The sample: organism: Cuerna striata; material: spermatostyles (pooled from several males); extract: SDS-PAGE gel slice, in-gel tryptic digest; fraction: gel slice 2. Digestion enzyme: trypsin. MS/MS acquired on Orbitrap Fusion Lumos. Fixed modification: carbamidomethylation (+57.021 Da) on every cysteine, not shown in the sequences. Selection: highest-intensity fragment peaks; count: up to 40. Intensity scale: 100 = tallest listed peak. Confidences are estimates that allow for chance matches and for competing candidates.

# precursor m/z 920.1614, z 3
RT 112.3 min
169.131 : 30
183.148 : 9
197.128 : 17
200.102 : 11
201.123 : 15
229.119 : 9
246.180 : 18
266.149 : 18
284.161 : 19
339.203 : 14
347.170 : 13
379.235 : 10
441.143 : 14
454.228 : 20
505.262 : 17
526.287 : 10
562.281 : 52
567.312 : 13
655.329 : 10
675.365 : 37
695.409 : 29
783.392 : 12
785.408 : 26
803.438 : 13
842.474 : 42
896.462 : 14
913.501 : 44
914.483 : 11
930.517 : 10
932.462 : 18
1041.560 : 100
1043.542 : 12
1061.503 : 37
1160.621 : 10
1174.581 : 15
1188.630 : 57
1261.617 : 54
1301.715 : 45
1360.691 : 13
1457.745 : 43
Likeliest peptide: KPLQDIFAQFLPVSLEEQLGSGDVK 99%
Modified residues: none; Molecular formula: C126H200N30O39; Explained intensity: 86%; Bond coverage: 15 of 24; Neutral mass: 2757.462 Da; Order not shown by the fragments: K1-I6, E17-Q18, S21-D23, V24-K25
Fragment matches:
197.128,internal-PV
200.102,internal-AQ
201.123,internal-SL
229.119,internal-DI
246.180,y2
266.149,internal-PVS-H2O
284.161,internal-PVS
339.203,b6-H2O++
347.170,internal-FAQ
454.228,internal-PLQD
505.262,y5
526.287,internal-PVSLE
562.281,y6
567.312,internal-PLQDI
655.329,internal-PVSLEE
675.365,y7
695.409,b6
785.408,y8-H2O
842.474,b7
913.501,b8
914.483,precursor-NH3+++
932.462,y9
1041.560,b9
1061.503,y10
1174.581,y11
1188.630,b10
1261.617,y12
1301.715,b11
1360.691,y13
1457.745,y14